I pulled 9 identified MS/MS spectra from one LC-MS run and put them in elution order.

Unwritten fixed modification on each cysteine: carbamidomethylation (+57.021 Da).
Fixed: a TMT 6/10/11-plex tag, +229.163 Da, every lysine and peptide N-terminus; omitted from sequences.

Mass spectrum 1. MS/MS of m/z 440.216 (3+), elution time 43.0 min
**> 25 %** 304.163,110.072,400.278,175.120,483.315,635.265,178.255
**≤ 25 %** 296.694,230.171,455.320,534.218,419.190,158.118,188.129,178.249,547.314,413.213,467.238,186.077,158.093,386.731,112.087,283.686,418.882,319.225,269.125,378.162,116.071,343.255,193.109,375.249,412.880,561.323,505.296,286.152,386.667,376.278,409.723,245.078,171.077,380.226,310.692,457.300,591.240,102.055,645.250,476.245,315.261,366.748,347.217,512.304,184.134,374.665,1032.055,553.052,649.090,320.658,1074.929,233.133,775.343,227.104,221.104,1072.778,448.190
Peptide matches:
  LGM(ox)HTDDER	confident
Bonds covered: 8 of 8
Marked peaks: 175.12 y1, 304.16 y2, 419.19 y3, 534.22 y4, 635.27 y5, 386.67 y6^2, 343.26 b1, 400.28 b2, 547.31 b3, 158.09 y1-NH3, 286.15 y2-H2O, 483.32 b3-CH4SO, 315.26 a1, 418.88 parent-CH4SO^3, 245.08 DE internal, 102.06 E immonium, 110.07 H immonium, 112.09 R-NH3 immonium, 230.17 cleaved tag

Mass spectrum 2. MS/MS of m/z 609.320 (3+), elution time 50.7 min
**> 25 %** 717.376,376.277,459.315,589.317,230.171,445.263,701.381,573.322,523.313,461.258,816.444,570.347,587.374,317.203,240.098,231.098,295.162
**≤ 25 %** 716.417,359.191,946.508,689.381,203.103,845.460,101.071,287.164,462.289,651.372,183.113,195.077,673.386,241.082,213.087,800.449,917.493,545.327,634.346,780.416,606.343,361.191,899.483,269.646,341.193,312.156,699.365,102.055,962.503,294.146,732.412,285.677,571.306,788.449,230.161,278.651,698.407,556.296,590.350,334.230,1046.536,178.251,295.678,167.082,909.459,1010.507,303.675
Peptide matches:
  SQQQVTEEQM(diox)K	probable
Bonds covered: 6 of 10
Marked peaks: 376.28 y1, 317.20 b1, 445.26 b2, 573.32 b3, 701.38 b4, 800.45 b5, 556.30 b3-NH3, 545.33 a3, 673.39 a4, 101.07 Q immonium, 102.06 E immonium, 230.17 cleaved tag

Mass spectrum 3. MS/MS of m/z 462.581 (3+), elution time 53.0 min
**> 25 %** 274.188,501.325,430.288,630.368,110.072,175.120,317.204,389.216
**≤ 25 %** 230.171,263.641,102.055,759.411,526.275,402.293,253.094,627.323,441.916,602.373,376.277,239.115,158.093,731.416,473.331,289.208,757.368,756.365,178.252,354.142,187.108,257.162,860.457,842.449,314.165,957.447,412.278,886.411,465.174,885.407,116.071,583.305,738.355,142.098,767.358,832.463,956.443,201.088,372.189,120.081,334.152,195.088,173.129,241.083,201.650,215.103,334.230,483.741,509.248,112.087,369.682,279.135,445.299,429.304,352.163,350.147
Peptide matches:
  SIAEETHDVR	confident
Bonds covered: 9 of 9
Marked peaks: 175.12 y1, 274.19 y2, 389.22 y3, 526.28 y4, 263.64 y4^2, 627.32 y5, 314.17 y5^2, 756.37 y6, 885.41 y7, 956.44 y8, 317.20 b1, 430.29 b2, 501.33 b3, 630.37 b4, 759.41 b5, 860.46 b6, 158.09 y1-NH3, 257.16 y2-NH3, 372.19 y3-NH3, 509.25 y4-NH3, 738.36 y6-H2O, 369.68 y6-H2O^2, 412.28 b2-H2O, 842.45 b6-H2O, 289.21 a1, 402.29 a2, 473.33 a3, 602.37 a4, 731.42 a5, 832.46 a6, 187.11 DV-CO internal, 201.09 AE internal, 215.10 DV internal, 239.12 TH internal, 253.09 HD internal, 352.16 HDV internal, 354.14 THD internal, 102.06 E immonium, 110.07 H immonium, 112.09 R-NH3 immonium, 230.17 cleaved tag, 886.41 y7 13C

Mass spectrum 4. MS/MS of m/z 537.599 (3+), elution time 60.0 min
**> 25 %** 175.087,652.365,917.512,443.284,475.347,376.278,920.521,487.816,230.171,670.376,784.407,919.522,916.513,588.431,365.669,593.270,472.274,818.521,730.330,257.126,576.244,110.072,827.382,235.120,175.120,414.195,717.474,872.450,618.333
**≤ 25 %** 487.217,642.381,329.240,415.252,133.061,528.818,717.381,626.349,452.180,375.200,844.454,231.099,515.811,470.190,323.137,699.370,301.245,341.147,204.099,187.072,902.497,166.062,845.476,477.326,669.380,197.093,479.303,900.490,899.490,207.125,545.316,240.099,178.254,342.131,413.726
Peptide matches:
  VNPEDPHW(diox)AER	probable
Bonds covered: 8 of 10
Marked peaks: 175.12 y1, 375.20 y3, 593.27 y4, 730.33 y5, 365.67 y5^2, 827.38 y6, 414.20 y6^2, 329.24 b1, 443.28 b2, 669.38 b4, 784.41 b5, 576.24 y4-NH3, 301.25 a1, 323.14 NPE-H2O internal, 341.15 NPE internal, 342.13 PED internal, 110.07 H immonium, 230.17 cleaved tag

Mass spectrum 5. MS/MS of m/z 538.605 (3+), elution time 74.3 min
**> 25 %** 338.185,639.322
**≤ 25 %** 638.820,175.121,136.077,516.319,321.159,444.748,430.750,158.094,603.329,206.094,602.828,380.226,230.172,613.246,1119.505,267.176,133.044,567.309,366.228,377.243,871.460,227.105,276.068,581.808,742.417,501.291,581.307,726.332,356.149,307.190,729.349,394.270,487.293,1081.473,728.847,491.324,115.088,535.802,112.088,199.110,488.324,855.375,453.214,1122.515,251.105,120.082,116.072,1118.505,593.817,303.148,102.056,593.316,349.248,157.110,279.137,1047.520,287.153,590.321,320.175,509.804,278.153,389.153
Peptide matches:
  FRPEELCDYR	confident
Bonds covered: 8 of 9
Marked peaks: 175.12 y1, 338.19 y2, 453.21 y3, 613.25 y4, 726.33 y5, 855.38 y6, 1081.47 y8, 377.24 b1, 267.18 b2^2, 380.23 b4^2, 444.75 b5^2, 501.29 b6^2, 581.31 b7^2, 638.82 b8^2, 157.11 y1-H2O, 158.09 y1-NH3, 320.18 y2-H2O, 321.16 y2-NH3, 516.32 b2-NH3, 307.19 b3-NH3^2, 742.42 b4-NH3, 871.46 b5-NH3, 349.25 a1, 199.11 PE-CO internal, 227.11 PE internal, 276.07 CD internal, 356.15 PEE internal, 389.15 LCD internal, 102.06 E immonium, 112.09 R-NH3 immonium, 120.08 F immonium, 133.04 C(cam) immonium, 136.08 Y immonium, 230.17 cleaved tag, 581.81 b7^2 13C, 639.32 b8^2 13C

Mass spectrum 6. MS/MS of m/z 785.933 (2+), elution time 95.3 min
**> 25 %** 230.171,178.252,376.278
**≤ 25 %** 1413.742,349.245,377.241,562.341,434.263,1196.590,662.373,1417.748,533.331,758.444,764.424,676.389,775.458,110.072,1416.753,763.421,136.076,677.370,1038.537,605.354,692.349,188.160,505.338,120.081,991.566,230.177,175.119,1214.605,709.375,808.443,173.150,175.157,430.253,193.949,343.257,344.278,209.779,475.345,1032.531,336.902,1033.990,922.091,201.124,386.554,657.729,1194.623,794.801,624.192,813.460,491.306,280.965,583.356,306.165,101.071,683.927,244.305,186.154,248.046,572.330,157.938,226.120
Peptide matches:
  FGVETVW(diox)DK	probable
Bonds covered: 8 of 8
Marked peaks: 376.28 y1, 491.31 y2, 709.38 y3, 808.44 y4, 1038.54 y6, 1194.62 y8, 377.24 b1, 434.26 b2, 533.33 b3, 662.37 b4, 763.42 b5, 692.35 y3-NH3, 349.25 a1, 505.34 a3, 120.08 F immonium, 230.17 cleaved tag

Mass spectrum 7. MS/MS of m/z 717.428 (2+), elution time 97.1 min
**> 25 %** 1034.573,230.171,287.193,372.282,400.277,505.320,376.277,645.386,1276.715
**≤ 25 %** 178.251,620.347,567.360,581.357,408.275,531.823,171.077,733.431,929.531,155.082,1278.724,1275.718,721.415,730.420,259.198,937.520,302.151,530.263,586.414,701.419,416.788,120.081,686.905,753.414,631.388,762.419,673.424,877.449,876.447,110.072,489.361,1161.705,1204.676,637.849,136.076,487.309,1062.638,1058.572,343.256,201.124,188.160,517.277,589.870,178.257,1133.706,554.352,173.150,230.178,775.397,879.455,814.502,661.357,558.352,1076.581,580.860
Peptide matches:
  GIPGFLDEK	confident
Bonds covered: 8 of 8
Marked peaks: 376.28 y1, 505.32 y2, 620.35 y3, 733.43 y4, 937.52 y6, 1034.57 y7, 287.19 b1, 400.28 b2, 554.35 b4, 701.42 b5, 814.50 b6, 929.53 b7, 1058.57 b8, 487.31 y2-H2O, 259.20 a1, 372.28 a2, 673.42 a5, 155.08 PG internal, 302.15 PGF internal, 530.26 PGFLD internal, 120.08 F immonium, 230.17 cleaved tag

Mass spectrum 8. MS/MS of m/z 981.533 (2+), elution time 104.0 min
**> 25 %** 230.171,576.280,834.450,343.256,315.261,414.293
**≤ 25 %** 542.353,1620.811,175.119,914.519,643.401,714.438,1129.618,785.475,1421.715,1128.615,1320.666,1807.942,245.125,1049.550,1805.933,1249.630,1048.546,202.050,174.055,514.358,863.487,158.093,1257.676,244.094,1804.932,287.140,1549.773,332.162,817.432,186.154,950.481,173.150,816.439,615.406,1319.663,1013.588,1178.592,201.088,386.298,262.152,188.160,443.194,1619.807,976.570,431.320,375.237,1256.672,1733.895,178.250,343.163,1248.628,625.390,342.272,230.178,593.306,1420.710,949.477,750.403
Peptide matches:
  IAQTAAEVDQIW(diox)LSR	probable
Bonds covered: 14 of 14
Marked peaks: 175.12 y1, 262.15 y2, 375.24 y3, 593.31 y4, 834.45 y6, 949.48 y7, 1048.55 y8, 1248.63 y10, 1319.66 y11, 1420.71 y12, 1619.81 y14, 343.26 b1, 414.29 b2, 542.35 b3, 643.40 b4, 714.44 b5, 785.48 b6, 914.52 b7, 1013.59 b8, 1128.62 b9, 1256.67 b10, 158.09 y1-NH3, 245.13 y2-NH3, 576.28 y4-NH3, 816.44 y6-H2O, 625.39 b4-H2O, 315.26 a1, 386.30 a2, 514.36 a3, 615.41 a4, 201.09 AE internal, 244.09 DQ internal, 332.16 IW(diox) internal, 343.16 VDQ internal, 230.17 cleaved tag, 1049.55 y8 13C, 1129.62 b9 13C, 1257.68 b10 13C

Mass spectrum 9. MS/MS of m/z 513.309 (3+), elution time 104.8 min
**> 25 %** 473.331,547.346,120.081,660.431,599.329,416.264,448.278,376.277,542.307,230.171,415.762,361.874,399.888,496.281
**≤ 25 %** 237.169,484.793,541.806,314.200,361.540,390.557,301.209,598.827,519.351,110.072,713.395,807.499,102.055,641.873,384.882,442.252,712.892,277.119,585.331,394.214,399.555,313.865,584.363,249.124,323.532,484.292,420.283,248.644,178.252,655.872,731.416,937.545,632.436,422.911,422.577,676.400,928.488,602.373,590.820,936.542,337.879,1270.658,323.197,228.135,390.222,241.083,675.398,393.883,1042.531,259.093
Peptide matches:
  AFVIFEEPK	confident
Bonds covered: 8 of 8
Marked peaks: 376.28 y1, 473.33 y2, 237.17 y2^2, 602.37 y3, 731.42 y4, 301.21 b1, 448.28 b2, 547.35 b3, 660.43 b4, 807.50 b5, 936.54 b6, 584.36 y3-H2O, 420.28 a2, 519.35 a3, 632.44 a4, 241.08 EE-H2O internal, 249.12 FE-CO internal, 259.09 EE internal, 277.12 FE internal, 102.06 E immonium, 120.08 F immonium, 230.17 cleaved tag, 937.55 b6 13C

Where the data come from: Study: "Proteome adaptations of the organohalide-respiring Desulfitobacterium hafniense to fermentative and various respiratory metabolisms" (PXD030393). The material is from Desulfitobacterium hafniense DCB-2. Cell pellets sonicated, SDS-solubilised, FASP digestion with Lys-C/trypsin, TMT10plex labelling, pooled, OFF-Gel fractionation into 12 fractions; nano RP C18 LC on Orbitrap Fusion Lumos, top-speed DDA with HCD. Sample conditions: strain: DCB-2; material: cells; extract: OFF-Gel peptide fraction; fraction: 02. Digestion protease: trypsin. The mass spectrometer used was Orbitrap Fusion Lumos, with HCD as the fragmentation method.